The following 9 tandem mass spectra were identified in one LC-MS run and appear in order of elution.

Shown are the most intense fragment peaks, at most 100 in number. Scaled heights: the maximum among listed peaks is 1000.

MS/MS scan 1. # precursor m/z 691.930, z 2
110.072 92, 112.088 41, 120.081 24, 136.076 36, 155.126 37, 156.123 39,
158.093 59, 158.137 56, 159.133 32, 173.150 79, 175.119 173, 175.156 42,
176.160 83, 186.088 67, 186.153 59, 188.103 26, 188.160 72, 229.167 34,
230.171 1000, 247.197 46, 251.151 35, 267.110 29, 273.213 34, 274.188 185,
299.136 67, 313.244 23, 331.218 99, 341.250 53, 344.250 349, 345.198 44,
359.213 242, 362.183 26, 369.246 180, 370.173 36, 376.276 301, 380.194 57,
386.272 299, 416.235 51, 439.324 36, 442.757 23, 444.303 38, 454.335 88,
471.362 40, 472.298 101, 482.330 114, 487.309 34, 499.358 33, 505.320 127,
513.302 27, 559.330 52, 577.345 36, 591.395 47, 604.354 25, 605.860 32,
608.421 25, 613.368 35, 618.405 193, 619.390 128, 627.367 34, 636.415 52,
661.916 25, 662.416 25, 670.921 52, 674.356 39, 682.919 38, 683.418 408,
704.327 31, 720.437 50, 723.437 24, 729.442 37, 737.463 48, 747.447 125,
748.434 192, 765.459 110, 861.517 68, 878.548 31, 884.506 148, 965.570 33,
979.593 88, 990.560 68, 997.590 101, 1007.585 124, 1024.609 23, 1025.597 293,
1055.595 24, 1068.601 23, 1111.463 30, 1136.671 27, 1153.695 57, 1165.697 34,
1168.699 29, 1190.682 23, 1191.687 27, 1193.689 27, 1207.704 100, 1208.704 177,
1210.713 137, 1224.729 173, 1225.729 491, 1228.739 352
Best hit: (tmt)-RIHELEK(tmt) - very high
Calculated monoisotopic mass: 1381.8447 Da
Identified fragments:
m/z 230.171: tag ion
m/z 683.418: prec-NH3++
m/z 376.276: y1+
m/z 386.272: b1+
m/z 618.405: y3+
m/z 748.434: b4-NH3+
m/z 884.506: y5+
m/z 619.390: b3-NH3+
m/z 505.320: y2+
m/z 747.447: y4+
m/z 1007.585: b6+
m/z 482.330: b2-NH3+
m/z 765.459: b4+
m/z 997.590: y6+
m/z 110.072: imm(H)
m/z 979.593: a6+
m/z 990.560: b6-NH3+
m/z 861.517: b5-NH3+
m/z 380.194: internal-IHE
m/z 636.415: b3+
m/z 737.463: a4+
m/z 112.088: imm(R-NH3)
m/z 471.362: a2+
m/z 682.919: prec-H2O++
m/z 729.442: y4-H2O+
m/z 487.309: y2-H2O+
m/z 499.358: b2+
m/z 878.548: b5+
m/z 362.183: internal-IHE-H2O
m/z 608.421: a3+
m/z 442.757: y5++

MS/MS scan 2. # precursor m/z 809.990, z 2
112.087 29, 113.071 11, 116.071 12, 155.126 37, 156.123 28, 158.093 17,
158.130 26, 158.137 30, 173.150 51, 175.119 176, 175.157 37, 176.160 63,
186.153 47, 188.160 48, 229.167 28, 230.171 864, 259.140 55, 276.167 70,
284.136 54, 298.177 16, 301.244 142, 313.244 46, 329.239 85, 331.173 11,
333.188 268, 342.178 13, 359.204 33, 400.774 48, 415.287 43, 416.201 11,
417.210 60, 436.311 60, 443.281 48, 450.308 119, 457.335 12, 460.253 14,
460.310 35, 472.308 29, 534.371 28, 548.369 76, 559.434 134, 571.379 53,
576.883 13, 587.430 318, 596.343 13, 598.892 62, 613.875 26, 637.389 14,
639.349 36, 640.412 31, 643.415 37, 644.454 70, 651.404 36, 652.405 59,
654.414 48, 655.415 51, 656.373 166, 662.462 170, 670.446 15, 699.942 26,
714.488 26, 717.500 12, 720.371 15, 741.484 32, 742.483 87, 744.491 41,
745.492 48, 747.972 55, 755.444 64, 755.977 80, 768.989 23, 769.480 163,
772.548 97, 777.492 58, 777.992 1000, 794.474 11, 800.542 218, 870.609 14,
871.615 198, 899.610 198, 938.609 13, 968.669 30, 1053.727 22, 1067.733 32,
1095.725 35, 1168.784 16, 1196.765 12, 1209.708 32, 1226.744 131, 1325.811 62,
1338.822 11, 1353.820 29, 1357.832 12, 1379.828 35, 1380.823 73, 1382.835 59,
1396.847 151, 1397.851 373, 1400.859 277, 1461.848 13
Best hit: (tmt)-VNK(tmt)VPVTM(ox)TR - very high
Calculated monoisotopic mass: 1617.9642 Da; Species: Mus musculus
Identified fragments:
m/z 777.992: prec-CH4SO++
m/z 230.171: tag ion
m/z 800.542: b3+
m/z 899.610: b4+
m/z 871.615: a4+
m/z 175.119: y1+
m/z 656.373: y6-CH4SO+
m/z 301.244: a1+
m/z 1226.744: y9-CH4SO+
m/z 772.548: a3+
m/z 329.239: b1+
m/z 548.369: b6++
m/z 276.167: y2+
m/z 755.444: y7-CH4SO+
m/z 1325.811: b8-H2O+
m/z 598.892: b7++
m/z 259.140: y2-NH3+
m/z 443.281: b2+
m/z 415.287: a2+
m/z 1095.725: b6+
m/z 359.204: y3-CH4SO+
m/z 1067.733: a6+
m/z 112.087: imm(R-NH3)
m/z 158.093: y1-NH3+
m/z 720.371: y6+
m/z 460.253: y4-CH4SO+

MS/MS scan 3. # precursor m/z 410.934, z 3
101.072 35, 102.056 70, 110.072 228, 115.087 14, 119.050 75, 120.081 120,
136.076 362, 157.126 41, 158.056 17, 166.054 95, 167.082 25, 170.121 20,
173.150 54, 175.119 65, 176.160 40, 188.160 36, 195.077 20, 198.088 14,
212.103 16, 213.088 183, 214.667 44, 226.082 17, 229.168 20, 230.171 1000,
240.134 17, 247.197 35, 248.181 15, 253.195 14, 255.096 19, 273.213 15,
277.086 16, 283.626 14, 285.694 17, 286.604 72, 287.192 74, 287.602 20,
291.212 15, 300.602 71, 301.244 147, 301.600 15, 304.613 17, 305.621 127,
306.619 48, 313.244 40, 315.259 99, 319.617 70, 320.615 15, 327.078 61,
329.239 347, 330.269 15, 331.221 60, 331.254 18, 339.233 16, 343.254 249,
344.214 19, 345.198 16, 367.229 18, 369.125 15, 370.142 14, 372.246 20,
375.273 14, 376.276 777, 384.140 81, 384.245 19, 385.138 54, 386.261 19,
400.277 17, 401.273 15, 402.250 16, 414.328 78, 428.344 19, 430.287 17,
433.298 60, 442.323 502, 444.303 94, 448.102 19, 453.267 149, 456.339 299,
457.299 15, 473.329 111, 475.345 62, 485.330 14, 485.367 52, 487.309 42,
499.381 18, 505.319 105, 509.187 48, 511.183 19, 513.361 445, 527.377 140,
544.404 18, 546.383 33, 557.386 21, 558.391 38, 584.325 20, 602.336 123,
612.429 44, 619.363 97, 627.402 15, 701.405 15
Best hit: (tmt)-VIAVNEK(tmt) - very high
Calculated monoisotopic mass: 1229.7749 Da
Identified fragments:
m/z 230.171: tag ion
m/z 376.276: y1+
m/z 442.323: b2+
m/z 513.361: b3+
m/z 329.239: b1+
m/z 301.244: a1+
m/z 602.336: y3-NH3+
m/z 505.319: y2+
m/z 619.363: y3+
m/z 414.328: a2+
m/z 102.056: imm(E)
m/z 485.367: a3+
m/z 612.429: b4+
m/z 487.309: y2-H2O+
m/z 701.405: y4-NH3+

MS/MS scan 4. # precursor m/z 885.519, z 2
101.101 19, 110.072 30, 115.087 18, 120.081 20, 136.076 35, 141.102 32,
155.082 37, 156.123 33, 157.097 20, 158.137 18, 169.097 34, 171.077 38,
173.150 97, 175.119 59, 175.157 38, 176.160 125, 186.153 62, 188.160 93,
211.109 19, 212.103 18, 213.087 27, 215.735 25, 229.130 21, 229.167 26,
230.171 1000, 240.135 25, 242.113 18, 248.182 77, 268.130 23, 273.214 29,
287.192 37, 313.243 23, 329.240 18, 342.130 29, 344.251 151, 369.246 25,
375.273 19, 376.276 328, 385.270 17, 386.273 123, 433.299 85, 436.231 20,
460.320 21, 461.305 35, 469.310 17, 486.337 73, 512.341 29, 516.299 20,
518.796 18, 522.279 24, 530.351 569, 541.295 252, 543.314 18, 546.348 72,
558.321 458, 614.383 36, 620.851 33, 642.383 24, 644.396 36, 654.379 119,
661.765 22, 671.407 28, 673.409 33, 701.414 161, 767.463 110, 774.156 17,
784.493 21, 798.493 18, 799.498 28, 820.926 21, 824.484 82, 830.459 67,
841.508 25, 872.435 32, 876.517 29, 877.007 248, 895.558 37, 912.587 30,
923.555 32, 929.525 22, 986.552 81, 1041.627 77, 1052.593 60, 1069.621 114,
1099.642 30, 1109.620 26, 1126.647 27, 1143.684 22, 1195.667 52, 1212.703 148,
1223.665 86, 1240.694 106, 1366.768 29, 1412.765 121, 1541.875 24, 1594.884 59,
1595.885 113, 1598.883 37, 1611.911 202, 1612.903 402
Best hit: (tmt)-RGDIIGVEGNPGK(tmt) - very high
Calculated monoisotopic mass: 1769.0201 Da; Species: Mus musculus
Identified fragments:
m/z 230.171: tag ion
m/z 530.351: y3+
m/z 558.321: b3+
m/z 376.276: y1+
m/z 541.295: b3-NH3+
m/z 877.007: prec-NH3++
m/z 701.414: y5+
m/z 1212.703: y10+
m/z 386.273: b1+
m/z 654.379: b4-NH3+
m/z 1069.621: b8+
m/z 767.463: b5-NH3+
m/z 1240.694: b10+
m/z 1223.665: b10-NH3+
m/z 433.299: y2+
m/z 824.484: b6-NH3+
m/z 986.552: y8+
m/z 1041.627: a8+
m/z 830.459: y6+
m/z 1052.593: b8-NH3+
m/z 155.082: internal-PG
m/z 644.396: y4+
m/z 620.851: b10++
m/z 923.555: b7-NH3+
m/z 1099.642: y9+
m/z 512.341: y3-H2O+
m/z 876.517: prec-H2O++
m/z 1366.768: y12-H2O+
m/z 671.407: b4+
m/z 1126.647: b9+
m/z 1109.620: b9-NH3+
m/z 841.508: b6+
m/z 929.525: y7+
m/z 784.493: b5+
m/z 157.097: internal-GV
m/z 212.103: internal-NP

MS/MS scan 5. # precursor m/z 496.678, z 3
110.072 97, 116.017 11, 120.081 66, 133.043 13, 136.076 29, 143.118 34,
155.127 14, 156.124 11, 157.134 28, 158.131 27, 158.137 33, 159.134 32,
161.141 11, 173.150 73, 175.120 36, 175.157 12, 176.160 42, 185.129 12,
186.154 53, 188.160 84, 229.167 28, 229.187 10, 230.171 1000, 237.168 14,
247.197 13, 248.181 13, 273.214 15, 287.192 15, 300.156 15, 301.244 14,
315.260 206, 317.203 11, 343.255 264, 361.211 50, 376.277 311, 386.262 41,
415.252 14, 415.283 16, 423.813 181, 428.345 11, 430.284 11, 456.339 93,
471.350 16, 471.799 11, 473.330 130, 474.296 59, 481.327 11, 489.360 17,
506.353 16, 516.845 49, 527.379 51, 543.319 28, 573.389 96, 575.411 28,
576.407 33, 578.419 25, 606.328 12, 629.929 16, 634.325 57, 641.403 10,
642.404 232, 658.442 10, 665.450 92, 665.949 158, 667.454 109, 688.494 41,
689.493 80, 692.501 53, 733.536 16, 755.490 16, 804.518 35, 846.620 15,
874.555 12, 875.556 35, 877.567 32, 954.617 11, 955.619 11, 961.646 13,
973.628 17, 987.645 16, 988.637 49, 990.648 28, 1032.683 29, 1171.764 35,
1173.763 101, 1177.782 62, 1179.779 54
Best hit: (tmt)-IIADIK(tmt)K(tmt) - very high
Calculated monoisotopic mass: 1487.0055 Da; Species: Mus musculus
Identified fragments:
m/z 230.171: tag ion
m/z 376.277: y1+
m/z 343.255: b1+
m/z 642.404: b4+
m/z 315.260: a1+
m/z 423.813: y3++
m/z 573.389: y6++
m/z 456.339: b2+
m/z 527.379: b3+
m/z 516.845: y5++
m/z 1032.683: y5+
m/z 755.490: b5+
m/z 733.536: y2+
m/z 846.620: y3+
m/z 300.156: internal-IAD
m/z 961.646: y4+
m/z 428.345: a2+
m/z 481.327: y4++

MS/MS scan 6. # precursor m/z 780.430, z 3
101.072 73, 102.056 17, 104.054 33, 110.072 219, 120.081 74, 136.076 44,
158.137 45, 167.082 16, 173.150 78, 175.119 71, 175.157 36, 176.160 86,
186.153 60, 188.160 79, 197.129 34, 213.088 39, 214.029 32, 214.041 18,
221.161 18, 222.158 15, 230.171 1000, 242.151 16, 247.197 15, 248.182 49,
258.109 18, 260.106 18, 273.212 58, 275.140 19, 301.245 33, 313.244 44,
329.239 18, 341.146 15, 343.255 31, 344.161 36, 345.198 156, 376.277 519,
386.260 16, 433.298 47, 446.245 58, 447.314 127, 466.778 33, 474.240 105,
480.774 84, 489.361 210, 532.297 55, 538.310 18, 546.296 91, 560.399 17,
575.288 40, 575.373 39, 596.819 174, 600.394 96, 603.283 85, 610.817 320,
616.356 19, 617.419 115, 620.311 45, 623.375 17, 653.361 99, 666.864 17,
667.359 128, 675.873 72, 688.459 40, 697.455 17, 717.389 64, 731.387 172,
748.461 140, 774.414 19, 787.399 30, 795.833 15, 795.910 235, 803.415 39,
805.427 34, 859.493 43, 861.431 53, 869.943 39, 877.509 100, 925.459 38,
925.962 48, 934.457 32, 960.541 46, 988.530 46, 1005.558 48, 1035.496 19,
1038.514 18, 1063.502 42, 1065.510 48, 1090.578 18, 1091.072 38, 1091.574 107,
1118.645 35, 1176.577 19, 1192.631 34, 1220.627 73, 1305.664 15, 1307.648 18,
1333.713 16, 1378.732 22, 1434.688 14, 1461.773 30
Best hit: (tmt)-DEEK(tmt)MELQEMQLK(tmt) picked at isotope +1 - high
Calculated monoisotopic mass: 2337.2529 Da
Identified fragments:
m/z 230.171: tag ion
m/z 376.277: y1+
m/z 610.817: b6++
m/z 795.910: b9++
m/z 489.361: y2+
m/z 731.387: b8++
m/z 345.198: b1+
m/z 748.461: y4+
m/z 667.359: b7++
m/z 617.419: y3+
m/z 1091.574: b5+
m/z 474.240: b2+
m/z 877.509: y5+
m/z 600.394: y3-NH3+
m/z 546.296: b5++
m/z 603.283: b3+
m/z 480.774: b4++
m/z 101.072: imm(Q)
m/z 1220.627: b6+
m/z 446.245: a2+
m/z 861.431: b10++
m/z 1005.558: y6+
m/z 925.962: b11++ isotope
m/z 988.530: y6-NH3+
m/z 960.541: b4+
m/z 859.493: y5-H2O+
m/z 575.288: a3+
m/z 925.459: b11++
m/z 1118.645: y7+
m/z 1192.631: a6+
m/z 104.054: imm(M)
m/z 787.399: b9-NH3++
m/z 1461.773: b8+
m/z 1378.732: y9+
m/z 774.414: prec-NH3+++
m/z 616.356: internal-EEK(tmt)
m/z 258.109: internal-QE
m/z 260.106: internal-MQ
m/z 102.056: imm(E)
m/z 242.151: internal-LQ
m/z 1333.713: b7+

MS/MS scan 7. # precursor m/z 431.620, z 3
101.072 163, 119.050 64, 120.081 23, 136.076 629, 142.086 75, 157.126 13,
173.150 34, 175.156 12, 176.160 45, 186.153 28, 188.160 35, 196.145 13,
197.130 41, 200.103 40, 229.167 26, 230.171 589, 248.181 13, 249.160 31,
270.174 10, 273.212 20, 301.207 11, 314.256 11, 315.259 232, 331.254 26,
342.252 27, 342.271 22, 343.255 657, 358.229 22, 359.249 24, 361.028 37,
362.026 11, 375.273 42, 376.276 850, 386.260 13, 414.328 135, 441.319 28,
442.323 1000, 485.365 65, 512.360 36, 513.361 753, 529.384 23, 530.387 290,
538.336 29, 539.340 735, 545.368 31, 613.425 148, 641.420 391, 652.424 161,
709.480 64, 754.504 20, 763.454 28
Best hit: (tmt)-LVAQLYK(tmt) - very high
Calculated monoisotopic mass: 1291.8270 Da; Species: Mus musculus
Identified fragments:
m/z 442.323: b2+
m/z 376.276: y1+
m/z 513.361: b3+
m/z 539.340: y2+
m/z 343.255: b1+
m/z 136.076: imm(Y)
m/z 230.171: tag ion
m/z 641.420: b4+
m/z 315.259: a1+
m/z 101.072: imm(Q)
m/z 652.424: y3+
m/z 613.425: a4+
m/z 414.328: a2+
m/z 485.365: a3+
m/z 200.103: internal-AQ
m/z 763.454: y4-NH3+
m/z 359.249: y1-NH3+
m/z 754.504: b5+
m/z 270.174: y2++

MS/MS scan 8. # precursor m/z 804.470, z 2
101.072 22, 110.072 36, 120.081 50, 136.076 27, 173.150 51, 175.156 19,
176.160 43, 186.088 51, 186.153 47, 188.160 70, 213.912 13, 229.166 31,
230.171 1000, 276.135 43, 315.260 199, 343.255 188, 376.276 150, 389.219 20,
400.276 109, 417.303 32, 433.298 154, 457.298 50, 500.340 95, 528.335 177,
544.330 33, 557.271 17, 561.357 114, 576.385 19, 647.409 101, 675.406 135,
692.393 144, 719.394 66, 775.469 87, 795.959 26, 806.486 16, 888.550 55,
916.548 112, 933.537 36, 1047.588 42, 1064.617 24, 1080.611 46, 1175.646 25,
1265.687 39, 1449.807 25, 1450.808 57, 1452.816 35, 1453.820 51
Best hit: (tmt)-IGQFQLMQGK(tmt) - high
Calculated monoisotopic mass: 1606.9271 Da; Species: Mus musculus
Identified fragments:
m/z 230.171: tag ion
m/z 315.260: a1+
m/z 343.255: b1+
m/z 528.335: b3+
m/z 433.298: y2+
m/z 376.276: y1+
m/z 692.393: y4+
m/z 675.406: b4+
m/z 561.357: y3+
m/z 916.548: b6+
m/z 400.276: b2+
m/z 647.409: a4+
m/z 500.340: a3+
m/z 888.550: a6+
m/z 186.088: internal-GQ
m/z 120.081: imm(F)
m/z 1080.611: y7+
m/z 276.135: internal-QF
m/z 1047.588: b7+
m/z 1265.687: y9+
m/z 933.537: y6+
m/z 544.330: y3-NH3+
m/z 795.959: prec-NH3++
m/z 1175.646: b8+
m/z 101.072: imm(Q)
m/z 389.219: internal-FQL

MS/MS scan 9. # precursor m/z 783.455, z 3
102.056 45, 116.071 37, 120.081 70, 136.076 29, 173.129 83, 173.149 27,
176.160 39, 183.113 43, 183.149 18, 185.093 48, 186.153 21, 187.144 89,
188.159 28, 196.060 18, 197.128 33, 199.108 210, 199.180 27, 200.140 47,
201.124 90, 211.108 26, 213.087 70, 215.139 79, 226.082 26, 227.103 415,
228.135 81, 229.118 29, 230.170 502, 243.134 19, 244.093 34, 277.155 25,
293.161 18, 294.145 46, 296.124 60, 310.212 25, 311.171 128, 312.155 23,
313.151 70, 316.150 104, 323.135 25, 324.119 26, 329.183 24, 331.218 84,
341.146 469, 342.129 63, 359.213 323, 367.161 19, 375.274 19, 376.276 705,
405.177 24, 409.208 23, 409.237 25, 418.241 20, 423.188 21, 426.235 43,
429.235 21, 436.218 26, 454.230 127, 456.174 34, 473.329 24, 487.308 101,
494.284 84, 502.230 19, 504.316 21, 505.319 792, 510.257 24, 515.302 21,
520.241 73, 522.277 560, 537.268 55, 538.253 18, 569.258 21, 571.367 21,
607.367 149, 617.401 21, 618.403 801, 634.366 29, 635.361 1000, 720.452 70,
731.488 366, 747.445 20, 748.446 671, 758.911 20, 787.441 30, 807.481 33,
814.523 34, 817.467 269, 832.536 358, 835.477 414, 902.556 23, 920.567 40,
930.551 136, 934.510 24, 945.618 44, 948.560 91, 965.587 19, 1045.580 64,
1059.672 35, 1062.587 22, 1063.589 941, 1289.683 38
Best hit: (tmt)-EYLISLDPENLTLLEK(tmt) - very high
Calculated monoisotopic mass: 2347.3292 Da; Species: Mus musculus
Identified fragments:
m/z 635.361: b3+
m/z 1063.589: b7+
m/z 618.403: y3+
m/z 505.319: y2+
m/z 376.276: y1+
m/z 748.446: b4+
m/z 522.277: b2+
m/z 230.170: tag ion
m/z 341.146: internal-PEN
m/z 227.103: internal-PE
m/z 835.477: b5+
m/z 731.488: y4+
m/z 832.536: y5+
m/z 359.213: b1+
m/z 817.467: b5-H2O+
m/z 199.108: internal-PE-CO
m/z 607.367: a3+
m/z 930.551: b6-H2O+
m/z 311.171: internal-NLT-H2O
m/z 454.230: internal-PENL
m/z 316.150: internal-SLD
m/z 487.308: y2-H2O+
m/z 948.560: b6+
m/z 201.124: internal-IS
m/z 187.144: internal-LT-CO
m/z 494.284: a2+
m/z 331.218: a1+
m/z 173.129: internal-IS-CO
m/z 228.135: internal-NL
m/z 215.139: internal-LT
m/z 213.087: internal-DP
m/z 720.452: a4+
m/z 1045.580: b7-H2O+
m/z 342.129: internal-DPE
m/z 185.093: internal-DP-CO
m/z 200.140: internal-NL-CO
m/z 102.056: imm(E)
m/z 945.618: y6+
m/z 183.113: internal-IS-H2O
m/z 920.567: a6+
m/z 1289.683: b9+
m/z 1059.672: y7+
m/z 456.174: internal-DPEN
m/z 244.093: internal-EN
m/z 814.523: y5-H2O+
m/z 197.128: internal-LT-H2O
m/z 807.481: a5+
m/z 136.076: imm(Y)
m/z 229.118: internal-LD
m/z 324.119: internal-DPE-H2O
m/z 226.082: internal-EN-H2O
m/z 277.155: internal-YL
m/z 323.135: internal-PEN-H2O
m/z 329.183: internal-NLT
m/z 429.235: internal-ISLD
m/z 243.134: internal-LE

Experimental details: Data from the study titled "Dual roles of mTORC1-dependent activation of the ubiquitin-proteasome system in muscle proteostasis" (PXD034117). Origin (species): Mus musculus. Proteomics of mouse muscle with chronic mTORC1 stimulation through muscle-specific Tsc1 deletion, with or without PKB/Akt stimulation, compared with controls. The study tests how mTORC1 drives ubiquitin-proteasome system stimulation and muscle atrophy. Recorded for this sample: material: skeletal muscle. The enzyme used for digestion was trypsin. Data acquired on Q Exactive HF.